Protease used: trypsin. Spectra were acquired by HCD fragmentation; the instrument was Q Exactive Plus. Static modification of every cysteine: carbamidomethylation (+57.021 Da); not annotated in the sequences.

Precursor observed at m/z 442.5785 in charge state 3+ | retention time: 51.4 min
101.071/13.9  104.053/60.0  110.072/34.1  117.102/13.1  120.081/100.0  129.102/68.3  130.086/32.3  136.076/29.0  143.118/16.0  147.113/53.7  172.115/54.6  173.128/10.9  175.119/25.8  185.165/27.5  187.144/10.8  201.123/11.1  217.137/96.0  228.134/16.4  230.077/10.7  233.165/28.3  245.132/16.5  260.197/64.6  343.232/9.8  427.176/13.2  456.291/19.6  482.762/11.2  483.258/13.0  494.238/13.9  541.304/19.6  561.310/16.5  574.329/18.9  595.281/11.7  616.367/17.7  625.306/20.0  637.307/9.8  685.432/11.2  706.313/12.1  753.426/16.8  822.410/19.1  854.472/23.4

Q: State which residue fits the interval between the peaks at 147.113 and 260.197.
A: Subtraction gives 113.084, which matches the residue mass of leucine or isoleucine (L/I) (113.084).

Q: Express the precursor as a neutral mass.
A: Evaluating 3 × (m/z − 1.00728) gives 1324.714 Da.

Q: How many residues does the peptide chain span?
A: Residue count: 11.

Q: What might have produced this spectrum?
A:
- MLVQTHLQDLK - 99%

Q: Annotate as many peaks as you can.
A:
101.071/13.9 [immonium Q]  104.053/60.0 [immonium M]  110.072/34.1 [immonium H]  117.102/13.1 [?]  120.081/100.0 [?]  129.102/68.3 [y1-H2O]  130.086/32.3 [y1-NH3]  136.076/29.0 [?]  143.118/16.0 [?]  147.113/53.7 [y1]  172.115/54.6 [?]  173.128/10.9 [?]  175.119/25.8 [?]  185.165/27.5 [?]  187.144/10.8 [?]  201.123/11.1 [?]  217.137/96.0 [a2]  228.134/16.4 [internal-VQ]  230.077/10.7 [?]  233.165/28.3 [?]  245.132/16.5 [b2]  260.197/64.6 [y2]  343.232/9.8 [?]  427.176/13.2 [?]  456.291/19.6 [?]  482.762/11.2 [y8-H2O^2+]  483.258/13.0 [y8-NH3^2+]  494.238/13.9 [internal-HLQD]  541.304/19.6 [y9^2+]  561.310/16.5 [?]  574.329/18.9 [?]  595.281/11.7 [?]  616.367/17.7 [y5]  625.306/20.0 [?]  637.307/9.8 [?]  685.432/11.2 [?]  706.313/12.1 [?]  753.426/16.8 [y6]  822.410/19.1 [?]  854.472/23.4 [y7]

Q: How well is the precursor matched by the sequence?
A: The computed m/z is 442.5797; the error is therefore -2.7 ppm.